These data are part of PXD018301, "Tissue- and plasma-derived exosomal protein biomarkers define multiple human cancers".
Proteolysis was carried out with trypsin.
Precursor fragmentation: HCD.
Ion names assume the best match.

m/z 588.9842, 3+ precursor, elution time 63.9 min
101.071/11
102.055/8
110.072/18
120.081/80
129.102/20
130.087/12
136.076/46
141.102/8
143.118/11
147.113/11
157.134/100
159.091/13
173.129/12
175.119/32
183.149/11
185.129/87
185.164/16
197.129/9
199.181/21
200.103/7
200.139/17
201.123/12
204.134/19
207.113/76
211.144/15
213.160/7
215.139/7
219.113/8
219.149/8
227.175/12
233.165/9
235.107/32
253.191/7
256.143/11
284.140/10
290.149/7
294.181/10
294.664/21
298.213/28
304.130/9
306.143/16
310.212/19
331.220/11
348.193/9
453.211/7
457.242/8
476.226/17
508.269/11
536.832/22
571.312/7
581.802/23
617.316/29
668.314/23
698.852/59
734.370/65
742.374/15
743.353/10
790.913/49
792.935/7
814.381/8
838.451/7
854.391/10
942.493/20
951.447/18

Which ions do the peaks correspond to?
- Q immonium, 101.071
- E immonium, 102.055
- F immonium, 120.081
- Y immonium, 136.076
- a2, 157.134
- y1, 175.119
- b2, 185.129
- internal LL-CO, 199.181
- internal AY-CO, 207.113
- internal AF, 219.113
- internal LL, 227.175
- internal AY, 235.107
- internal AFA, 290.149
- y4^2, 294.664
- b3, 298.213
- internal AYA, 306.143
- y2, 331.220
- internal LAY, 348.193
- internal AYAF, 453.211
- y9^2, 508.269
- y10^2, 581.802
- y11^2, 617.316
- y12^2, 698.852
- y13^2, 734.370
- y14^2, 790.913
- y7-NH3, 814.381
- y15-H2O^2, 838.451

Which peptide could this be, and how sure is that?
ALLAYAFALAGN[+0.9840]QERR [95%]

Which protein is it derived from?
Alpha-2-macroglobulin (A2M, Q7SIH1, Bos taurus), residues 1185 to 1200.

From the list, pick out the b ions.
b2 and b3.

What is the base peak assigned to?
m/z 157.134 is assigned as a2, that is, the first 2 residues (AL), charge 1+, minus CO.